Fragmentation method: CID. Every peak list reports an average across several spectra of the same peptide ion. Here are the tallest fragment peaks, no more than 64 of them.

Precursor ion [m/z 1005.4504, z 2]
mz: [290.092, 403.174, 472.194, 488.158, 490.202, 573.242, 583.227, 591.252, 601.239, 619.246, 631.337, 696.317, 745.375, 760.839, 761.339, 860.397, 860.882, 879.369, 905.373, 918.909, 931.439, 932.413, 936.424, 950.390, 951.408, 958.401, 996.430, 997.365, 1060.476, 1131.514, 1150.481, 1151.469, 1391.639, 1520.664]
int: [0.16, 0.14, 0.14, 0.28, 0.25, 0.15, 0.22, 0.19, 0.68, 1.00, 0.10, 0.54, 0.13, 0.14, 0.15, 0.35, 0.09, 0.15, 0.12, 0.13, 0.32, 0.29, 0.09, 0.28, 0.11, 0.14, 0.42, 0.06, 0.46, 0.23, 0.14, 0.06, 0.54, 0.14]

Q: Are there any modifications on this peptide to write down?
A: Yes, the peptide is modified: deamidation on N12.

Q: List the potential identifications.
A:
  SSDLSEPYAEAN(deam)NNEIQK: 0.90
  SSDLSEPYAEANN(deam)NEIQK: 0.10
These differ only in where the modification sits.

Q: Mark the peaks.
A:
631.34: y5
745.38: y6
860.40: y7
931.44: y8
1060.48: y9
1131.51: y10
1391.64: y12
696.32: y12++
1520.66: y13
760.84: y13++
860.88: y15++
290.09: b3
403.17: b4
490.20: b5
619.25: b6
879.37: b8
950.39: b9
1150.48: b11
472.19: b5-H2O
601.24: b6-H2O
932.41: b9-H2O
591.25: a6
996.43: prec-H2O++
761.34: y13++ 13C
951.41: b9 13C
1151.47: b11 13C